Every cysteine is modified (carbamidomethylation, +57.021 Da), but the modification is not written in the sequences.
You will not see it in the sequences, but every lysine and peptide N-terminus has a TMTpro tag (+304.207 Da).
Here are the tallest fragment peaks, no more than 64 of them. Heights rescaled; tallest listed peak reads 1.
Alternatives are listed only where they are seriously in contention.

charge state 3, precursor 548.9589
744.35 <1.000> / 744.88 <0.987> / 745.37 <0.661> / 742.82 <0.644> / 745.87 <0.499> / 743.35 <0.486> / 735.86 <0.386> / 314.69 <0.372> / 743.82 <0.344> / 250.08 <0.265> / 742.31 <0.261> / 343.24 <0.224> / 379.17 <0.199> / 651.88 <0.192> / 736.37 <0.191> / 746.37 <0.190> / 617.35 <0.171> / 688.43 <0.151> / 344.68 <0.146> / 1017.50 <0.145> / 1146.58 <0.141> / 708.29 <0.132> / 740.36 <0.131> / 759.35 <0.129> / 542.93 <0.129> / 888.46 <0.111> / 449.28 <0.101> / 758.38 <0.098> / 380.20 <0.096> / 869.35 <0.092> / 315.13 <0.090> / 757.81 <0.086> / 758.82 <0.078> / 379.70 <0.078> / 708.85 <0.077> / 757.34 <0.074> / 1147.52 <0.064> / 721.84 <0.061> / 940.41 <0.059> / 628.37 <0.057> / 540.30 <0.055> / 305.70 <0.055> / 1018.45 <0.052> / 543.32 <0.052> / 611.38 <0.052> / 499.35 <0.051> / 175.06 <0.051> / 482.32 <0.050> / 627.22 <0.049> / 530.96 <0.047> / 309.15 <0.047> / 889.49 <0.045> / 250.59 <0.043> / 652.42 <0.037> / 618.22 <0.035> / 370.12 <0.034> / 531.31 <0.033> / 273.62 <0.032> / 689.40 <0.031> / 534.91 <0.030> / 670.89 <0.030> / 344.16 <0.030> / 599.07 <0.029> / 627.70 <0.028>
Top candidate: SGPAAAEEERPAR
Match probability: 0.99
Calculated monoisotopic mass: 1643.8552 Da | Matched intensity: 35% | Cleavages seen: 9 of 12 | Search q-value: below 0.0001 | Protein: RNA helicase (KY5_5274c, A0A291QFB0) | Position in protein: 428-440 | Protein's organism: Streptomyces formicae | Precursor neutral mass: 1643.855 Da | Order taken from the database: S1-G2, P3-A4, P11-A12
Peak identities:
  175.06 y1
  250.08 y4(2+)
  314.69 y5(2+)
  343.24 y3
  344.68 b5(2+)
  379.17 y6(2+)
  449.28 b2
  482.32 y4-NH3
  499.35 y4
  542.93 parent-H2O(3+)
  599.07 y11(2+)
  611.38 y5-NH3
  617.35 b4
  618.22 b4 M+1
  628.37 y5
  651.88 b10(2+)
  688.43 b5
  689.40 b5 M+1
  735.86 b12(2+)
  740.36 y6-NH3
  757.34 y6
  759.35 b6
  888.46 b7
  889.49 b7 M+1
  940.41 y8-NH3
  1017.50 b8
  1018.45 b8 M+1
  1146.58 b9
  1147.52 b9 M+1

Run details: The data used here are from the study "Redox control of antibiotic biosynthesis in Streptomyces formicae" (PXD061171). The origin of the sample is Streptomyces formicae. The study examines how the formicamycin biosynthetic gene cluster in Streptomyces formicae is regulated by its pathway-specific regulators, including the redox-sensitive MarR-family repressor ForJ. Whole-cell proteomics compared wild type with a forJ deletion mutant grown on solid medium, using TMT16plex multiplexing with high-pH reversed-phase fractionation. Experimental condition: material: whole-cell biomass; medium: SFM agar; time: 5 days growth. Protease used: trypsin. Instrument: Orbitrap Eclipse (fragmentation by CID). Expect fragment mass errors of up to 0.5 m/z.